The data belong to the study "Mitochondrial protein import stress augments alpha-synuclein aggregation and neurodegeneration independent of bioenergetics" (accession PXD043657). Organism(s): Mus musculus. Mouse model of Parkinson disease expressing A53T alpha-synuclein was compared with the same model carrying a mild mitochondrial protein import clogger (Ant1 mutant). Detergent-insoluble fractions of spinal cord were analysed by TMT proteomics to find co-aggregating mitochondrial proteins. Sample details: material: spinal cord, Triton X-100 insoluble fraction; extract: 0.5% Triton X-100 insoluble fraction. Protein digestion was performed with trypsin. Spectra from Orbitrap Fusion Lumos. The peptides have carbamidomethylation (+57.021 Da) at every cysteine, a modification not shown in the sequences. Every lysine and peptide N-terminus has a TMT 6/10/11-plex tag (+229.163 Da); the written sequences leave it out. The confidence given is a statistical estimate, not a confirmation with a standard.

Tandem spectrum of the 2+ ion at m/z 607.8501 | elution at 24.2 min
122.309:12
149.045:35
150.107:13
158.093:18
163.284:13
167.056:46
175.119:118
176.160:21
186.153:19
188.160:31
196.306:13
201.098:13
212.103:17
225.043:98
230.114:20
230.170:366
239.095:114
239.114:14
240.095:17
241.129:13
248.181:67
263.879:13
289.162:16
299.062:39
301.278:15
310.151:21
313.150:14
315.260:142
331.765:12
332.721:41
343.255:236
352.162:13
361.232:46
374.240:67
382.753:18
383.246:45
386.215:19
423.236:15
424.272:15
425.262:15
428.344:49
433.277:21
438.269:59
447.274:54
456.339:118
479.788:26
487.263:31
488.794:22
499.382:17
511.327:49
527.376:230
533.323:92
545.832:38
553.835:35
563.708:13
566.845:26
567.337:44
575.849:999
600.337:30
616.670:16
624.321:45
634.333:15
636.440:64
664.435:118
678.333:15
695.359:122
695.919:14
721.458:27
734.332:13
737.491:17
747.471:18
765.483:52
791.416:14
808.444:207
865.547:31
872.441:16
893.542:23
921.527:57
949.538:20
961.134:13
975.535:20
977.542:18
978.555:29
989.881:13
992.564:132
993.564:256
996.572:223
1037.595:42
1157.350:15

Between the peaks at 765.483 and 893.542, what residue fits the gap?
Between the peaks lies a gap of 128.059, matching glutamine (Q), for which the residue mass is 128.059.

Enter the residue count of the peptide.
A total of 8 residues.

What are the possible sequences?
IIAHTQM[Oxidation]R
Estimated confidence: very strong

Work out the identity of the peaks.
y1 at 175.119, y7 at 872.441, b1 at 343.255, b2 at 456.339, b3 at 527.376, b4 at 664.435, b4²⁺ at 332.721, b5 at 765.483, b5²⁺ at 383.246, b6 at 893.542, b6²⁺ at 447.274, y1-NH3 at 158.093, y3-CH4SO at 386.215, y4-CH4SO at 487.263, y5-CH4SO at 624.321, y6-CH4SO at 695.359, y7-CH4SO at 808.444, b5-H2O at 747.471, b5-H2O²⁺ at 374.240, b6-H2O²⁺ at 438.269, a1 at 315.260, a2 at 428.344, a3 at 499.382, a4 at 636.440, a5 at 737.491, a6 at 865.547, precursor-CH4SO²⁺ at 575.849, int(AHT) at 310.151, int(IAHT) at 423.236, intact tag at 230.170

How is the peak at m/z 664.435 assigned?
mz=664.435; ion=b4; description=the first 4 residues (IIAH), charge 1+

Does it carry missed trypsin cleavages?
No missed sites.

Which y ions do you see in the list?
y1 and y7.

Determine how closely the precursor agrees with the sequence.
The theoretical m/z is 607.8475, which gives an error of +4.3 ppm.